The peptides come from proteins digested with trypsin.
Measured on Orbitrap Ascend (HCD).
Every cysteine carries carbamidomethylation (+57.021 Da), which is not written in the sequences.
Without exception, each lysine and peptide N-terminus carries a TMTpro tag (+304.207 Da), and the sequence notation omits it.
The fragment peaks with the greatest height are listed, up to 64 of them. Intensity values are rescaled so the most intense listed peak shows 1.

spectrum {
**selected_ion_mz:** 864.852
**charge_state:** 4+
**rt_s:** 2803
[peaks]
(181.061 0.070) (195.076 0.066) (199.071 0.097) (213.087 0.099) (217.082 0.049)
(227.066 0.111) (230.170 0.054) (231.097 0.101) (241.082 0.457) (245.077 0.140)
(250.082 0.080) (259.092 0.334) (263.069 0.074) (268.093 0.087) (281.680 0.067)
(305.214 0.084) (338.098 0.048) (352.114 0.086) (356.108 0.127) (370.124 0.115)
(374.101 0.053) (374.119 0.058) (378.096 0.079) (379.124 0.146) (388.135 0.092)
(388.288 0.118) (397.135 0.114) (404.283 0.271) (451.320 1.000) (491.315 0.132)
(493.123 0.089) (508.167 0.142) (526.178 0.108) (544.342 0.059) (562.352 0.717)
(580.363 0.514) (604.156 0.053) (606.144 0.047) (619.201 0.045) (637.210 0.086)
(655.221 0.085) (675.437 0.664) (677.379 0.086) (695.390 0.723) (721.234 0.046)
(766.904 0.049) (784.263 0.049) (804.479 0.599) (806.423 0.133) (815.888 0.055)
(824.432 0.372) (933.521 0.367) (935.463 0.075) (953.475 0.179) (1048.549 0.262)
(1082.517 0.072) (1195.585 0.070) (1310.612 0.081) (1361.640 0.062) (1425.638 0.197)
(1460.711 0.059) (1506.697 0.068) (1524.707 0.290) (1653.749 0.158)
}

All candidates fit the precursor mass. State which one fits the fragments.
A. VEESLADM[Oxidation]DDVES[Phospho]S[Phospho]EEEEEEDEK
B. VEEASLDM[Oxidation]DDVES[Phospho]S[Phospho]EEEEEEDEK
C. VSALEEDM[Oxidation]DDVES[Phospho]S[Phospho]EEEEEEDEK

VSALEEDM[Oxidation]DDVES[Phospho]S[Phospho]EEEEEEDEK (C). Ion types: b and y; matched: 14 for A, 14 for B and 18 for C.

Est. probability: 99%
Ion assignments:
ED-CO internal 217.082
ED-H2O internal 227.066
EE-CO internal 231.097
EE-H2O internal 241.082
ED internal 245.077
EE internal 259.092
DM[Oxidation] internal 263.069
y2-H2O 2+ 281.680
whole tag 305.214
EED-H2O internal 356.108
EEE-H2O internal 370.124
EED internal 374.119
DM[Oxidation]D internal 378.096
EEE internal 388.135
b1 404.283
y1 451.320
b2 491.315
DM[Oxidation]DD internal 493.123
b3-H2O 544.342
b3 562.352
y2 580.363
b4 675.437
y3-H2O 677.379
y3 695.390
b5 804.479
y4-H2O 806.423
y4 824.432
b6 933.521
y5-H2O 935.463
y5 953.475
b7 1048.549
y6 1082.517
b8 1195.585
b9 1310.612
b10-CH4SO 1361.640
b10 1425.638
b11-CH4SO 1460.711
b11-H2O 1506.697
b11 1524.707
b12 1653.749